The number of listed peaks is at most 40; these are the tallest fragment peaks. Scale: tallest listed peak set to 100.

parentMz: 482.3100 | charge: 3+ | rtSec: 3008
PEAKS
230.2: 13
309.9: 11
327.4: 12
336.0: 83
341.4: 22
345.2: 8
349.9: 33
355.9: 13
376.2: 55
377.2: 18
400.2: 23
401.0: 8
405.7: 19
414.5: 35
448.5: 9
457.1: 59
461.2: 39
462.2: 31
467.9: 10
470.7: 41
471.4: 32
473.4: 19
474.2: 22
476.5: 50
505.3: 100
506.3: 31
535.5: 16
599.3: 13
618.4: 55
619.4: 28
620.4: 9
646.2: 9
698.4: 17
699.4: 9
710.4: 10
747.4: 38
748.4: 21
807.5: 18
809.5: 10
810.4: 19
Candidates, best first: {"(+229.16)-KQLVEIEK(+229.16)": "65%", "K(+229.16)QLVEIEK(+229.16)": "10%"}
Observed mass: 1443.908 Da
Annotation under the best match: {"376.2": "y1", "505.3": "y2", "618.4": "y3", "309.9": "y3(2+)", "747.4": "y4", "599.3": "b3", "698.4": "b4", "349.9": "b4(2+)", "414.5": "b5(2+)", "470.7": "b6(2+)", "809.5": "b5-H2O", "535.5": "b7(2+) or y7-H2O(2+)", "476.5": "parent-H2O(3+)", "377.2": "y1 isotope", "506.3": "y2 isotope", "619.4": "y3 isotope", "699.4": "b4 isotope", "748.4": "y4 isotope"}

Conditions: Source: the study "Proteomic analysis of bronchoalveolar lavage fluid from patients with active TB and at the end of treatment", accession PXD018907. Sample from Homo sapiens. Recorded for this sample: material: bronchoalveolar lavage fluid supernatant; mixed groups: active TB pretreatment and end of treatment in one TMT set; extract: albumin and IgG depleted, C18 StageTip fractionated peptides; fraction: fraction 3. Enzyme used for proteolysis: trypsin. Instrument and fragmentation method: Orbitrap Fusion Lumos, CID. Low-resolution MS/MS; allow 0.5 m/z on fragment masses.